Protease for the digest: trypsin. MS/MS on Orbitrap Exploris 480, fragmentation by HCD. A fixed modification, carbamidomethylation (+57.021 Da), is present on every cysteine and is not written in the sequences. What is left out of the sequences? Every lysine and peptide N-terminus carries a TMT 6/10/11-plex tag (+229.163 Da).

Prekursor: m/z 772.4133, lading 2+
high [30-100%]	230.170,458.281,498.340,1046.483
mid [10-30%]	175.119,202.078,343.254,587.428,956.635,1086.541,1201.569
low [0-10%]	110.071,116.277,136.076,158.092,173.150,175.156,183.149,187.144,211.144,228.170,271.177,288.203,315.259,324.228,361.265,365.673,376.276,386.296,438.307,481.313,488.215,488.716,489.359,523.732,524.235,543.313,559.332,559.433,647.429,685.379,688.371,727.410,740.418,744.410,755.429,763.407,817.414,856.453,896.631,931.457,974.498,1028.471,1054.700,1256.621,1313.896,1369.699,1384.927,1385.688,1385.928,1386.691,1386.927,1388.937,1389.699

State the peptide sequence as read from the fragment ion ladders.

Precursor m/z 772.4133, charge 2+, neutral mass 1542.812 Da.

For the y series, read from the C-terminus and start from water plus a proton (19.018):
y1 175.119: +156.101 = R
y2 288.203: +113.084 = L/I
y4 498.340: +210.137 = a gap, perhaps L/I + P
y(n) 727.410: +229.070 = a gap, perhaps D + N
y(n) 856.453: +129.043 = E
y(n) 1086.541: +230.088 = a gap, perhaps E + T
y(n) 1201.569: +115.028 = a mass that would fit D
Last y ion to MH+: 342.25 = L/I with the terminal +229.16

b fragments, read from the N-terminus, starting with one proton (1.007):
b1 343.254: +342.247 = L/I with the terminal +229.16
b2 458.281: +115.027 = a mass that would fit D
b3 559.332: +101.051 = T
b4 688.371: +129.039 = E
b5 817.414: +129.043 = E
b(n) 931.457: +114.043 = a mass that would fit N, or G + G
b(n) 1046.483: +115.026 = D
b(n) 1256.621: +210.138 = a gap, perhaps L/I + P
b(n) 1369.699: +113.078 = L/I
The gap from the last b ion to the whole peptide (MH+, less water) is 156.11, which corresponds to R

Together the steps give L(115.027 Da)TEE(114.043 Da)D(210.138 Da)LR, with each open stretch written as its mass. Leu and Ile weigh the same, so both are written L.

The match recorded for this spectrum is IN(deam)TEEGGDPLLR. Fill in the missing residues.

115.027: N(deam), 115.027 by calculation
114.043: GG, 114.043 by calculation
210.138: PL, 210.137 by calculation
The whole peptide comes to 1542.809 Da, against 1542.812 measured.

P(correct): 99%
Ion assignments: 498.340 is y4+, 1046.483 is b8+, 458.281 is b2+, 230.170 is whole tag, 1086.541 is y10+, 175.119 is y1+, 343.254 is b1+, 1201.569 is y11+, 315.259 is a1+, 481.313 is y4-NH3+, 271.177 is y2-NH3+, 211.144 is internal PL, 727.410 is y7+, 817.414 is b5+, 688.371 is b4+, 1256.621 is b10+, 763.407 is prec-H2O++, 1028.471 is b8-H2O+, 183.149 is internal PL-CO, 856.453 is y8+, 559.332 is b3+, 158.092 is y1-NH3+, 1369.699 is b11+, 288.203 is y2+, 931.457 is b7+, 324.228 is internal PLL